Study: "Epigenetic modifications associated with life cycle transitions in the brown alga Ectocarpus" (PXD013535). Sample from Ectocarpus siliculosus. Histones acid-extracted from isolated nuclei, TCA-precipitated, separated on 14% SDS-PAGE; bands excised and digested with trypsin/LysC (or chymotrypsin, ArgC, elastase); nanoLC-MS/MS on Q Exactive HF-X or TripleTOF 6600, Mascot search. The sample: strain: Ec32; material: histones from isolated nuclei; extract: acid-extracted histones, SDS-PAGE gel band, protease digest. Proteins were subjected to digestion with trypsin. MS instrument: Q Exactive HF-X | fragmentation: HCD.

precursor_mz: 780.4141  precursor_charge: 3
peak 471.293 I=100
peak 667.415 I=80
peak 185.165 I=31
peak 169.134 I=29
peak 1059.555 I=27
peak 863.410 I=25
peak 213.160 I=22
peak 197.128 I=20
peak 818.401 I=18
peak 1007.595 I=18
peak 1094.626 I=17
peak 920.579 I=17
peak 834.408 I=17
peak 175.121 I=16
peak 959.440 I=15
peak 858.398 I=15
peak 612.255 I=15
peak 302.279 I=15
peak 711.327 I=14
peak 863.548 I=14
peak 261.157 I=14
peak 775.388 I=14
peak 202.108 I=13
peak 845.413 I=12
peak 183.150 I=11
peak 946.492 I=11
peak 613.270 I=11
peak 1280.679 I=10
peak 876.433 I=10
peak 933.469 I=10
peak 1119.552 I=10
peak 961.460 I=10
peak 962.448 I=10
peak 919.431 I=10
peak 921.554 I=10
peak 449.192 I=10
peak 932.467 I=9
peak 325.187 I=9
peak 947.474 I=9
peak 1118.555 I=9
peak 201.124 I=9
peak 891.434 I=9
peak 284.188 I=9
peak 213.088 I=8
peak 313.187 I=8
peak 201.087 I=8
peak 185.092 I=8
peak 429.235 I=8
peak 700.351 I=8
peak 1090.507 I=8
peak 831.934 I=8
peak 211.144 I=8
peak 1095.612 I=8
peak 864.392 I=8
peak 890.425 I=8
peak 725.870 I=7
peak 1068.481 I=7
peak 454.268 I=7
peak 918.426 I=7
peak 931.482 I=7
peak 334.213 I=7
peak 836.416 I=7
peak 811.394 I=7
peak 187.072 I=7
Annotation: 261.157 is y2 +NK, 471.293 is y4 +PL, 667.415 is y6 +PV, 334.213 is y6++, 863.548 is y8 +PV, 1007.595 is y10 +SG, 1094.626 is y11 +S, 213.160 is b2 +LV, 429.235 is b4 +TD, 700.351 is b7 +PSS, 863.410 is b8 +Y, 1059.555 is b10 +PV, 454.268 is y4-NH3, 845.413 is b8-H2O, 185.165 is a2, 169.134 is int(PV-CO), 183.150 is int(PL-CO), 185.092 is int(PS), 197.128 is int(PV), 201.124 is int(VT), 211.144 is int(PL), 213.088 is int(DP), 325.187 is int(PLN)
Peptide matches:
1. LVTDPSSYPVWSSGPVPVPLNK, 0.99
Calculated monoisotopic mass: 2338.2209 Da
Mass error: -0.2 ppm
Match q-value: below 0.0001
Source protein: Trehalose 6-phosphate synthase, family GT20 / Trehalose 6-phosphate phosphatase (TPS, D7FL73)
Protein positions: 54-75
Organism: Ectocarpus siliculosus
Order taken from the database: L1-V2, T3-D4, P5-S7, P9-V10, S13-G14, P15-V16, P17-V18, P19-L20, N21-K22